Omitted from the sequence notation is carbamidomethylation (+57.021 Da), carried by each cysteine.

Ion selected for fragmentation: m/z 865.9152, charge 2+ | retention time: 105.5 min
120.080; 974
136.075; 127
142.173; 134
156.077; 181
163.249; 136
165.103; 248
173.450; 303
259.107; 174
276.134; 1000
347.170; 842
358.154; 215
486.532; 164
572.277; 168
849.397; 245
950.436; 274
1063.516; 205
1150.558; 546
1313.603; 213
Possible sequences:
1. FQAAYSLTYNTIAMH | 0.99
Monoisotopic mass: 1729.8134 Da | Intensity explained: 84% | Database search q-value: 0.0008 | Protein: Sestrin-2 (SESN2, P58004) | Residues: 367-381 | Organism: Homo sapiens | Neutral mass: 1729.816 Da | Order not fixed by the main ion series: F1-Q2, Y9-N10, T11-I12, A13-M14
Peak identities: 120.080 (imm. F), 136.075 (imm. Y), 156.077 (y1), 259.107 (b2-NH3), 276.134 (b2), 347.170 (b3), 358.154 (y3), 572.277 (y5), 849.397 (y7), 950.436 (y8), 1063.516 (y9), 1150.558 (y10), 1313.603 (y11)

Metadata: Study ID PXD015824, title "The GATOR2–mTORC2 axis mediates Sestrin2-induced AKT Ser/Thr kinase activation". Sample origin: Homo sapiens. Sample conditions: strain: HepG2; material: cell lysate; extract: anti-Flag pull-down; time: 24 h after adenovirus. The peptides come from proteins digested with trypsin. Tandem mass spectra were obtained on Orbitrap Fusion by means of HCD fragmentation.